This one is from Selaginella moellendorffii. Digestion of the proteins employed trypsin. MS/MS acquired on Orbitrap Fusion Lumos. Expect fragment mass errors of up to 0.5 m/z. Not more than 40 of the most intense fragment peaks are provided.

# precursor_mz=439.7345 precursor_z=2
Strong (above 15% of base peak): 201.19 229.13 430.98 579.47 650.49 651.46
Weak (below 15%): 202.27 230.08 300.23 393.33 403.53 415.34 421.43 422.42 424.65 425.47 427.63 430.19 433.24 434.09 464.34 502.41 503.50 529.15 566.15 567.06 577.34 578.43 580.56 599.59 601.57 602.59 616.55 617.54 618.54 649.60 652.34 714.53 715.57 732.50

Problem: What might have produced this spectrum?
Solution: DLADAFVK
Reliability: 99%

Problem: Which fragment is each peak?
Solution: 201.19 a2 | 229.13 b2 | 300.23 b3 | 430.98 precursor-H2O++ | 464.34 y4 | 579.47 y5 | 580.56 y5 iso1 | 650.49 y6 | 651.46 y6 iso1 | 714.53 b7-H2O | 715.57 b7-H2O iso1 | 732.50 b7

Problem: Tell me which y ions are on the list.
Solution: y4, y5 and y6.

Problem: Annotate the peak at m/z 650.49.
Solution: m/z 650.49 is labelled y6, which refers to the last 6 residues (ADAFVK), charge 1+.